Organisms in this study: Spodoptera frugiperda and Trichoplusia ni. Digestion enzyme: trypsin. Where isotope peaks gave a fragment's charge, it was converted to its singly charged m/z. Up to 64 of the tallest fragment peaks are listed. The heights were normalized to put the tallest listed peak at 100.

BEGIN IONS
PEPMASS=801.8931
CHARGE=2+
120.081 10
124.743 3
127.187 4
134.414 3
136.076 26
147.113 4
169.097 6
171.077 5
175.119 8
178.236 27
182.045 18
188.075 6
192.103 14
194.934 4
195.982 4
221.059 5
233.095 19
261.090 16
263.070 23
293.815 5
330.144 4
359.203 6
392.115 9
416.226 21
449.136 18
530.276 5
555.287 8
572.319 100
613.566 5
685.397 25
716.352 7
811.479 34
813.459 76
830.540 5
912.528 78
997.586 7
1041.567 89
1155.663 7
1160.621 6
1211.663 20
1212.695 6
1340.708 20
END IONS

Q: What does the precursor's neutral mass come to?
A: 1601.772 Da, found by subtracting 1.00728 from the m/z and multiplying the difference by 2.

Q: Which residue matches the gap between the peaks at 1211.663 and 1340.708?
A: The gap comes to 129.045. The residue that fits is glutamate (E), residue mass 129.043.

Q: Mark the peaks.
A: {"y(1)": 175.119, "y(5)": 572.319, "y(6)": 685.397, "y(7)": 813.459, "y(8)": 912.528, "y(9)": 1041.567, "y(11)": 1211.663, "y(12)": 1340.708, "b(2)": 263.070, "b(3)": 392.115, "b(4)": 449.136, "y(5)-NH3": 555.287}

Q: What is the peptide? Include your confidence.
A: DM[+15.9949]EGLEVQLPQATR
Est. probability: 99%

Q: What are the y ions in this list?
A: y1, y5, y6, y7, y8, y9, y11 and y12.

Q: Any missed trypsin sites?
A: The peptide contains none.